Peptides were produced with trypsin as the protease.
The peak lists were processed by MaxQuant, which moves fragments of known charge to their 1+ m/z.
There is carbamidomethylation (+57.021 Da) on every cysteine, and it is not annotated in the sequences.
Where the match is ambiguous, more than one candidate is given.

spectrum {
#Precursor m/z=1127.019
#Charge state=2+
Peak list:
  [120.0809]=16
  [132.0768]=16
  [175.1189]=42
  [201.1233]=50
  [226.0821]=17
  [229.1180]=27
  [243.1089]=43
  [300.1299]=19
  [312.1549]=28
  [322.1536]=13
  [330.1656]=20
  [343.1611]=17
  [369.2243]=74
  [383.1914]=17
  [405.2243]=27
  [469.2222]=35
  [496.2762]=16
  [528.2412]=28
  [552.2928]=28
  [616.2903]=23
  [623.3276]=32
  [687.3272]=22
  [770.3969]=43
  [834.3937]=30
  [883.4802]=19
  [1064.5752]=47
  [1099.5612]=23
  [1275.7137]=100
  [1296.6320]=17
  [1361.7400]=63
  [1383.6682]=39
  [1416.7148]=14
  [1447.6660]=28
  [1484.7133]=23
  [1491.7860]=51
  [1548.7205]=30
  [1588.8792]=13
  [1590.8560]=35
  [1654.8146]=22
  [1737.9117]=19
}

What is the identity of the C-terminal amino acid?
Residue: arginine (R).

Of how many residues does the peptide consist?
Length: 19 residues.

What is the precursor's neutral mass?
The calculation (m/z − 1.00728) × 2 returns 2252.023 Da.

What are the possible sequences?
DINQGLTSNM(ox)SEIFAFFM(ox)R
How sure: 0.99

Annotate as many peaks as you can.
ion	m/z
a2	201.1233
y6-CH4SO	770.3969
y1	175.1189
y3	469.2222
y5-CH4SO	623.3276
y6	834.3937
y13-CH4SO	1548.7205
y12-CH4SO	1447.6660
int(SEI-H2O)	312.1549
y4-CH4SO	552.2928
b5	528.2412
b2	229.1180
y3-CH4SO	405.2243
y4	616.2903
y9-CH4SO	1099.5612
y5	687.3272
int(SEI)	330.1656
y7-CH4SO	883.4802
int(NQG)	300.1299
b3	343.1611
Imm-F	120.0809
y2	322.1536

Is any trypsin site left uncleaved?
Count: 0.

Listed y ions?
y1, y2, y3, y4, y5 and y6.